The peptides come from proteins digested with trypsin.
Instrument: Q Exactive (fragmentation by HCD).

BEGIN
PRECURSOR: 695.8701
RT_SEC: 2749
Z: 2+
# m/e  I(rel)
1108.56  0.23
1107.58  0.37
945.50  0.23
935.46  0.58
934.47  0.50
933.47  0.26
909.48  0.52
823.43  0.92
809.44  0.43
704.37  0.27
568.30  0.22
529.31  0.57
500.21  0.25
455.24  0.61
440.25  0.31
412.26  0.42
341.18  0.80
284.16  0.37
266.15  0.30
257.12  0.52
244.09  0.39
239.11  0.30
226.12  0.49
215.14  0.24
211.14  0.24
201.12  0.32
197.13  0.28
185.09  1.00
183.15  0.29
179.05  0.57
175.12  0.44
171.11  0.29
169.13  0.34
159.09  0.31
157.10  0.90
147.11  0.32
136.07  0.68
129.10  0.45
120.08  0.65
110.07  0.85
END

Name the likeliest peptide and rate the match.
1) SPVGVQPILNEHT (0.99)

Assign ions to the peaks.
mz,ion
257.12,y2
500.21,y4
823.43,y7
1107.58,y10
185.09,b2
284.16,b3
341.18,b4
440.25,b5
568.30,b6
239.11,y2-H2O
933.47,y8-H2O
934.47,y8-NH3
266.15,b3-H2O
157.10,a2
412.26,a5
169.13,int(PV-CO)
183.15,int(PI-CO)
197.13,int(PV)
211.14,int(PI)
226.12,int(QP)
244.09,int(NE)
704.37,int(PILNEH)
110.07,immonium H

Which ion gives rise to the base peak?
What appears at m/z 185.09 is b2, namely the first 2 residues (SP), charge 1+.

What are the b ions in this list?
b2, b3, b4, b5 and b6.

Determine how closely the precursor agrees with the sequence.
Against the calculated m/z of 695.8699, the error is +0.3 ppm.

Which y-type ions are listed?
y2, y4, y7 and y10.